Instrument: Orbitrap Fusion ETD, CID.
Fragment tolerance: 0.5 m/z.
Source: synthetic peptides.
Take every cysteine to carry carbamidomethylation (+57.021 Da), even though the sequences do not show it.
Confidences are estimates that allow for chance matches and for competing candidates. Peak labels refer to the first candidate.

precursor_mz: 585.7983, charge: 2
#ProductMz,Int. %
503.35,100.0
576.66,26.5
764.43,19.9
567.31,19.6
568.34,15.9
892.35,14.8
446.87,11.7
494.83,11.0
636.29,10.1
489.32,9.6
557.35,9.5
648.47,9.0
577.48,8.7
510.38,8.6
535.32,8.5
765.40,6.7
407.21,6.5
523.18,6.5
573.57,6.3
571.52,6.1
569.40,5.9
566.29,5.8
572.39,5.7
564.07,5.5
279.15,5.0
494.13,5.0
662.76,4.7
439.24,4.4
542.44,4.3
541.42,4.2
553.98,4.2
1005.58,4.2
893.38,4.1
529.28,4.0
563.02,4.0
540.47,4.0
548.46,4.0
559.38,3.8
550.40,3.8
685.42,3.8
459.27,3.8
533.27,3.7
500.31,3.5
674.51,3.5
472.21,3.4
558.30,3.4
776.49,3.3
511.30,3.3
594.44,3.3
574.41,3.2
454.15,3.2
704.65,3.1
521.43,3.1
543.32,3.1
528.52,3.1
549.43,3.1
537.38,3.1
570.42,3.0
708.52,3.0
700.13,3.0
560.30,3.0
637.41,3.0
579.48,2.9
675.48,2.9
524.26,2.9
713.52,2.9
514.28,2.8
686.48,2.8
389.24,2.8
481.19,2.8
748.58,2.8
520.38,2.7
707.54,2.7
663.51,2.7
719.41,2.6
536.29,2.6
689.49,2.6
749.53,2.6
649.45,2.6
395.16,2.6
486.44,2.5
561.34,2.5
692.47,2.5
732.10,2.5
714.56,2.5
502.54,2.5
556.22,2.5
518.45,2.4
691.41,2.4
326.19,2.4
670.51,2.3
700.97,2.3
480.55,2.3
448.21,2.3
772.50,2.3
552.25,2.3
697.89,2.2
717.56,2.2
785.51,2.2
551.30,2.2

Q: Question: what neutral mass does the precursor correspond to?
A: 1169.582 Da, where the mass equals 2 times (m/z − 1.00728).

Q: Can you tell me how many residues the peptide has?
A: Number of residues: 10.

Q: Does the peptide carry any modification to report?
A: No reportable modification.

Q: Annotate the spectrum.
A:
b9^2	503.35
precursor-H2O^2	576.66
b7	764.43
b8	892.35
b8^2	446.87
b6	636.29
y5	648.47
y4	535.32
b7 isotope	765.40
y3	407.21
b5	523.18
y2	279.15
b9	1005.58
b8 isotope	893.38
y6	776.49
b6 isotope	637.41
b5 isotope	524.26
y3-H2O	389.24
y4 isotope	536.29
y5 isotope	649.45
b4	395.16

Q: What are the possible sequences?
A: HDAAQLQQLF
Confidence: firm, 99%
Other candidates: nothing close

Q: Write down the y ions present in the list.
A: y2, y3, y4, y5 and y6.